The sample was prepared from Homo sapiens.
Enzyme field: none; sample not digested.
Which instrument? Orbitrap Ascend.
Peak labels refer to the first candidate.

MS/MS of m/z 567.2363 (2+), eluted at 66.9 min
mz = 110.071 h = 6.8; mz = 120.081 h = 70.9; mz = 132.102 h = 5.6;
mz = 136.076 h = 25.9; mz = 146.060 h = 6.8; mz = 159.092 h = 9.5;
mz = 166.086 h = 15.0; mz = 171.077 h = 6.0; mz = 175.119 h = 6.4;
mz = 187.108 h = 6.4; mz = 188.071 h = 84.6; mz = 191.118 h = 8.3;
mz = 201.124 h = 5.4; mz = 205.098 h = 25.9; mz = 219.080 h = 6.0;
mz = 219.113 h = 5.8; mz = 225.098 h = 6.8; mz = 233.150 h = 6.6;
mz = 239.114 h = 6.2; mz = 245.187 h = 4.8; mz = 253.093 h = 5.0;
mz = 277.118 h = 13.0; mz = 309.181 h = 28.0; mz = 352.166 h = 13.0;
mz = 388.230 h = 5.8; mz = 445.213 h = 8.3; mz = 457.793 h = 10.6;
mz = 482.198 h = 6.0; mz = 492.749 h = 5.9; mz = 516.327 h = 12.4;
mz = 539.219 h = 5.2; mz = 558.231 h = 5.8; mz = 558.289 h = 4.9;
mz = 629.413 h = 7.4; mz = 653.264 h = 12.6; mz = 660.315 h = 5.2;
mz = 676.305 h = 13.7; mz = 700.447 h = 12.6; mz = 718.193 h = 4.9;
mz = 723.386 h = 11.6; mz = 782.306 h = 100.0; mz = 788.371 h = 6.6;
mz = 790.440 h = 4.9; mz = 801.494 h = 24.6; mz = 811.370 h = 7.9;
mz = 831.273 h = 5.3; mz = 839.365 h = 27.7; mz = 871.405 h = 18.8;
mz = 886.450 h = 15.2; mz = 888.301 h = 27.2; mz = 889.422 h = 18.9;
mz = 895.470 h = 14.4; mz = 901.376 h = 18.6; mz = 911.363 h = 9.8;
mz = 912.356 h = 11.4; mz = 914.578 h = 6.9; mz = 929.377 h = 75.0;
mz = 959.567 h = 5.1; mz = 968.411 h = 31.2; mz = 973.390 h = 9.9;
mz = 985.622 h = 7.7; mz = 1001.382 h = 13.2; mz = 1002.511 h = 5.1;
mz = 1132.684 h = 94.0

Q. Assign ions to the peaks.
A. y1 +W = 205.098, y2 +F = 352.166, b2 +HS = 225.098, b4 +EQ = 482.198, b5 +G = 539.219, b6 +N = 653.264, b7 +E = 782.306, b8 +F = 929.377, b8-H2O = 911.363, b8-NH3 = 912.356, a8 = 901.376, prec-H2O 2+ = 558.231, imm(H) = 110.071, imm(F) = 120.081, imm(W) = 159.092

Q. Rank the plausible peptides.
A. HSEQGNEFW (99%)
Further peaks fit a co-eluting peptide: FAITAIKGVGR (2+), giving y1 = 175.119, b2 = 219.113, y4 = 388.230, y5 = 516.327, y6 = 629.413, y7 = 700.447, y8 = 801.494, y9 = 914.578, y10 = 985.622